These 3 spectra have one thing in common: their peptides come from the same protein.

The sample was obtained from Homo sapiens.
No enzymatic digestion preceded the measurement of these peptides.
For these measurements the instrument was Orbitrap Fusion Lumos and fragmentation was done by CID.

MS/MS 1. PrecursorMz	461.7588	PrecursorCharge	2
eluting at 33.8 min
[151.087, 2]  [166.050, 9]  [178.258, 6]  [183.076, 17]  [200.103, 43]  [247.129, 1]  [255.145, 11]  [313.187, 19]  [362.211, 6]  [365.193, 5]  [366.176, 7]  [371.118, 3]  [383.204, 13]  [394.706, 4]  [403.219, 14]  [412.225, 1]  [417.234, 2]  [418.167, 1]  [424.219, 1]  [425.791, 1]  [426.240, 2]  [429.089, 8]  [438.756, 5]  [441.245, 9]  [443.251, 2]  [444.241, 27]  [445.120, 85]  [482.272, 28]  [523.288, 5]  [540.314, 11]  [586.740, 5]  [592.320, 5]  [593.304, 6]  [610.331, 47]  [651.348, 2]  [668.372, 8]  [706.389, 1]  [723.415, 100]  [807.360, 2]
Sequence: AQIQVQHV
ID confidence: confident
Other contenders: none in contention
Assigned peaks: 183.076 [b(2)-NH3], 200.103 [b(2)], 255.145 [y(2)], 313.187 [b(3)], 362.211 [y(6)++], 365.193 [y(3)-H2O], 366.176 [y(3)-NH3], 383.204 [y(3)], 394.706 [b(7)-NH3++], 403.219 [b(7)++], 424.219 [b(4)-NH3], 426.240 [y(7)++], 441.245 [b(4)], 482.272 [y(4)], 523.288 [b(5)-NH3], 540.314 [b(5)], 593.304 [y(5)-NH3], 610.331 [y(5)], 651.348 [b(6)-NH3], 668.372 [b(6)], 706.389 [y(6)-NH3], 723.415 [y(6)]

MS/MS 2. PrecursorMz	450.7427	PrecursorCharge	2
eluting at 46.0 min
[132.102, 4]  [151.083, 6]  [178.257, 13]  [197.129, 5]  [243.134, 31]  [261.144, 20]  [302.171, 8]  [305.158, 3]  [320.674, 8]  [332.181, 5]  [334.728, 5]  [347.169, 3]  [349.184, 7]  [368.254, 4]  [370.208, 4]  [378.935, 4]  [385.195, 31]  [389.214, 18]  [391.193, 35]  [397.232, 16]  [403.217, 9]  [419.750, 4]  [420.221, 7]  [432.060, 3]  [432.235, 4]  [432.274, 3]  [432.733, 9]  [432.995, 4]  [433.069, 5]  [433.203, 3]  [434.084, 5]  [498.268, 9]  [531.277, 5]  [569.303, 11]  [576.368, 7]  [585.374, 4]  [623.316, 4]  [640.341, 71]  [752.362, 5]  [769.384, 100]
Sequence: QQIQAAEI
ID confidence: confident
Other contenders: none in contention
Assigned peaks: 132.102 [y(1)], 243.134 [y(2)-H2O], 261.144 [y(2)], 332.181 [y(3)], 370.208 [b(3)], 403.217 [y(4)], 498.268 [b(4)], 531.277 [y(5)], 569.303 [b(5)], 623.316 [b(6)-NH3], 640.341 [b(6)], 752.362 [b(7)-NH3], 769.384 [b(7)]

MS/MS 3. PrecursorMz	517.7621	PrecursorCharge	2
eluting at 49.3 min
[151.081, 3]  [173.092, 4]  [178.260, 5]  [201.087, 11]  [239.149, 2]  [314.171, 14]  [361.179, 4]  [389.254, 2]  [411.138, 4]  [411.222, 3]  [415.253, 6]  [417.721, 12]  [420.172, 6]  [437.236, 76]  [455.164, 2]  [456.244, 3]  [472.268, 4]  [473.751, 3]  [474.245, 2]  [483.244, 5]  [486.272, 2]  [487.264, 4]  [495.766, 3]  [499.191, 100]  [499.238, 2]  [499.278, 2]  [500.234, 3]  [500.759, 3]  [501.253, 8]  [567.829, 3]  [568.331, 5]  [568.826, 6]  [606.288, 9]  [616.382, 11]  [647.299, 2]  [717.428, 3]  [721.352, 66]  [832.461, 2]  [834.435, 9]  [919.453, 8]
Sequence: AEIPEEHIP
ID confidence: confident
Other contenders: none in contention
Assigned peaks: 173.092 [a(2)], 201.087 [b(2)], 314.171 [b(3)], 361.179 [y(6)++], 411.222 [b(4)], 417.721 [y(7)++], 606.288 [y(5)-H2O], 721.352 [y(6)], 834.435 [y(7)], 919.453 [b(8)]

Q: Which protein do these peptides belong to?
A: Transcriptional regulator QRICH1 (QRICH1, Q2TAL8).

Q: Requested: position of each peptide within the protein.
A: AQIQVQHV (167-174), QQIQAAEI (178-185), AEIPEEHIP (183-191).

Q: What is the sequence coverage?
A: 22 of its 776 residues (3%).